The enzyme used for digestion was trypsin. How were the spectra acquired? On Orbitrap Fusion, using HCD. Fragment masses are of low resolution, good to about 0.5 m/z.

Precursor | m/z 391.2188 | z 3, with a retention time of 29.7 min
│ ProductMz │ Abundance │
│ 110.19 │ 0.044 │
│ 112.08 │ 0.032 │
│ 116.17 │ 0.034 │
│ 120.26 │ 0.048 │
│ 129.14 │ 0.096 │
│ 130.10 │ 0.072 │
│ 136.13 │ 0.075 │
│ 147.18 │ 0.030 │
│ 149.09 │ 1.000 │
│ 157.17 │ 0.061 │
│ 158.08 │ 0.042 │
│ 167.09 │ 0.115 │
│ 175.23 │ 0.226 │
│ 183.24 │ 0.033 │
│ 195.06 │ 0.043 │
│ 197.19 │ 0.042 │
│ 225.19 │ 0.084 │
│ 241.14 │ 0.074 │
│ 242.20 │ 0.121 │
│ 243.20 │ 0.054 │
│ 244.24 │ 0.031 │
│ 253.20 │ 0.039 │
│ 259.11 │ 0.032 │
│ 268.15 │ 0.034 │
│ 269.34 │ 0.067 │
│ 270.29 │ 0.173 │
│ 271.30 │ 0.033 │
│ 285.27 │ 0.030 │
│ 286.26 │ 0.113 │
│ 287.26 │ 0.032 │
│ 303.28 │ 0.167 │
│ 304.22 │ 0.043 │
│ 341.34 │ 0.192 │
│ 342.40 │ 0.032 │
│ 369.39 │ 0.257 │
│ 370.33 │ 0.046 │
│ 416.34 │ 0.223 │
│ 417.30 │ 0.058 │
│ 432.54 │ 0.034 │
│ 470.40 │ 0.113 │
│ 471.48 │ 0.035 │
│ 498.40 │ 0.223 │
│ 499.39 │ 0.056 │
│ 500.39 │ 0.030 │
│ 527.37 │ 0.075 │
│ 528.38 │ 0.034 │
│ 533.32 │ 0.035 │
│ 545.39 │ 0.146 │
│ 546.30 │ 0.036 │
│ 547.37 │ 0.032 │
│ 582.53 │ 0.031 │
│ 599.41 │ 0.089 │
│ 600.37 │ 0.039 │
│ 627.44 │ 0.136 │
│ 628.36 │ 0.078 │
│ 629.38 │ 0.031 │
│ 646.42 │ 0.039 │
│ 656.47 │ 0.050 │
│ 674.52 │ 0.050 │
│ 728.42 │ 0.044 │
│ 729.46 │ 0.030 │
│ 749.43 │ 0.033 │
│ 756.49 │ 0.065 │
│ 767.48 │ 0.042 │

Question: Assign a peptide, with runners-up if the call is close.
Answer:
1. RIVEEELQR (secure)

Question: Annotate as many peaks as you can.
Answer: 369.39 = b3 | 175.23 = y1 | 416.34 = y3 | 498.40 = b4 | 341.34 = a3 | 270.29 = b2 | 303.28 = y2 | 545.39 = y4 | 627.44 = b5 | 242.20 = a2 | 286.26 = y2-NH3 | 129.14 = a1 | 756.49 = b6 | 157.17 = y1-H2O | 417.30 = y3 isotope | 674.52 = y5 | 370.33 = b3 isotope | 546.30 = y4 isotope | 285.27 = y2-H2O

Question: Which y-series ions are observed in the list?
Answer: y1, y2, y3, y4 and y5.

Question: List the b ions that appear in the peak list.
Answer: b2, b3, b4, b5 and b6.

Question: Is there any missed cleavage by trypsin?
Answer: 1, located after R1.